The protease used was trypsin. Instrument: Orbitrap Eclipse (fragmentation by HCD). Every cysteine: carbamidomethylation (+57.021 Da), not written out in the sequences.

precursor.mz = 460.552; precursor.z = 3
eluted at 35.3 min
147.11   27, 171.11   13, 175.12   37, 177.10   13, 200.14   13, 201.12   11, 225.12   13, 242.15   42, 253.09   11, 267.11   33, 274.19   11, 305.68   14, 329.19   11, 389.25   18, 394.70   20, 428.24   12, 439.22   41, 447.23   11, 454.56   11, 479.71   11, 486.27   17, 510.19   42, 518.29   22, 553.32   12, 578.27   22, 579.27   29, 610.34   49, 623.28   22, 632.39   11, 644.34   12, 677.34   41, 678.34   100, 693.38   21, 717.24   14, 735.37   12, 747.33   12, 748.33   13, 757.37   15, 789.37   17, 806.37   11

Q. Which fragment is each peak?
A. 610.34 y6+, 510.19 b5+, 439.22 parent-CH4SO+++, 175.12 y1+, 267.11 b2+, 623.28 b6+, 693.38 y7-CH4SO+, 757.37 y7+, 305.68 y6++, 553.32 y5+

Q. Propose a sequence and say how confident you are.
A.
1) HEAGDIM[+15.9949]GGHAIR	0.99

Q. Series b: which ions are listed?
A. b2, b5 and b6.

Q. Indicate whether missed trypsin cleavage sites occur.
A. None present.

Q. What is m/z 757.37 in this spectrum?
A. Ion: y7+. m/z: 757.37. Corresponds to the last 7 residues (MGGHAIR), charge 1+.